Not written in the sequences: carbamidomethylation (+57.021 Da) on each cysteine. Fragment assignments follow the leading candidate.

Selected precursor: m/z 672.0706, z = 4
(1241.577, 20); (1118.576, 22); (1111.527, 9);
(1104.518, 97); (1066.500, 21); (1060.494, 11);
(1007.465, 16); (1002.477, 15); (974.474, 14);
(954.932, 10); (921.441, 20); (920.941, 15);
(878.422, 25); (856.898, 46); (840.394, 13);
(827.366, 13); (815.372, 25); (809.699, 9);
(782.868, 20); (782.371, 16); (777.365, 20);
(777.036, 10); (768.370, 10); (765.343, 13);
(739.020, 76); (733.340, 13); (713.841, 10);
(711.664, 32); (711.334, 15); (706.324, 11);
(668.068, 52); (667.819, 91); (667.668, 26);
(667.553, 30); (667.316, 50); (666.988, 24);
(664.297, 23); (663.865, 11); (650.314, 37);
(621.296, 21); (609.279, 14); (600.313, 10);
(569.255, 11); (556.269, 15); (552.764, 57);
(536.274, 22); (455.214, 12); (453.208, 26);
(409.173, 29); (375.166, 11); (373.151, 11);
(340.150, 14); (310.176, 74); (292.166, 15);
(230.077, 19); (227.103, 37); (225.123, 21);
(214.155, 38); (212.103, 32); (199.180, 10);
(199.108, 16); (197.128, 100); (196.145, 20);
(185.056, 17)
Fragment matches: 199.108: int(PE-CO), 212.103: int(NP), 214.155: a2, 225.123: b2-NH3, 227.103: int(PE), 230.077: int(DN), 292.166: y2-H2O, 310.176: y2, 340.150: b3-NH3, 373.151: int(GEW), 375.166: int(PNY), 453.208: b4-H2O, 455.214: int(PEID), 536.274: y4, 552.764: y9²⁺, 569.255: int(PEIDN), 621.296: y10²⁺, 650.314: y5, 664.297: b6-H2O, 667.819: precursor-NH3⁴⁺, 668.068: precursor-NH3⁴⁺ 13C, 713.841: b12-H2O²⁺, 739.020: y18³⁺, 765.343: y6, 777.036: y19³⁺, 777.365: y19³⁺ 13C, 782.371: b13-H2O²⁺, 782.868: b13-NH3²⁺, 815.372: y20³⁺, 827.366: b7-H2O, 856.898: y14²⁺, 878.422: y7, 920.941: y15²⁺, 921.441: y15²⁺ 13C, 1002.477: y16²⁺, 1007.465: y8, 1066.500: b18-H2O²⁺, 1104.518: y9, 1241.577: y10
Possible sequences: {"QIDNPNYKGEWVHPEIDNPEYK": "confident, 99%"}
Modified residues: none
Molecular formula: C121H173N31O39
Calculated mass: 2684.2507 Da
Precursor error: +1.0 ppm
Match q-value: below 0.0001
Protein match: Calreticulin (NEMVEDRAFT_v1g61368, A7RK57)
Position in protein: 250-271
Organism: Nematostella vectensis
Precursor neutral mass: 2684.253 Da
Order not shown by the fragments: Q1-I2, P5-N6, G9-V12, P19-E20, Y21-K22

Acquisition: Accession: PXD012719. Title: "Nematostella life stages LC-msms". The specimen is from Nematostella vectensis. Enzyme used for proteolysis: trypsin. Which instrument and fragmentation? Q Exactive and HCD.